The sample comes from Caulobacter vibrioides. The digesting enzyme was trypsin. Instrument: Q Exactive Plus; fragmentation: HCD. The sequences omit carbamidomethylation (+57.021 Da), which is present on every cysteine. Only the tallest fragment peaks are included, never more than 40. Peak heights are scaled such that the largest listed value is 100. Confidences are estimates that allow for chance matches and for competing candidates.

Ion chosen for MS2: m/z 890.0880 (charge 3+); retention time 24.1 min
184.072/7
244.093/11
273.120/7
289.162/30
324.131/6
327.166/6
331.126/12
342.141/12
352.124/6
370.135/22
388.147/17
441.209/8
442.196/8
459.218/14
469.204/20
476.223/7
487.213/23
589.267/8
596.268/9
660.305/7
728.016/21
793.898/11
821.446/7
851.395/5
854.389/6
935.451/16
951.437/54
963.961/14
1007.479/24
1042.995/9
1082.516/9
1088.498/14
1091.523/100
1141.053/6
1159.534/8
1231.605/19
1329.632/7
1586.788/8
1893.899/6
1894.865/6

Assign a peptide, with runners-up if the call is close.
  GSGADVPASGPADSGLGLAHPGHAGAGDGGR (99%)

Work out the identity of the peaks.
184.072 b3-H2O, 244.093 internal GAD, 273.120 b4, 289.162 y3, 331.126 internal SGAD, 370.135 b5-H2O, 388.147 b5, 459.218 a6, 469.204 b6-H2O, 476.223 y11++, 487.213 b6, 589.267 y7, 660.305 y8, 793.898 y18++, 854.389 y10, 935.451 y21++, 951.437 y11, 963.961 y22++, 1007.479 y23++, 1042.995 y24++, 1082.516 y25-H2O++, 1088.498 y12, 1091.523 y25++, 1141.053 y26++, 1159.534 y13, 1329.632 y15, 1586.788 y18

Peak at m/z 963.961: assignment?
m/z: 963.961 | Ion: y22++ | Description: the last 22 residues (GPADSGLGLAHPGHAGAGDGGR), charge 2+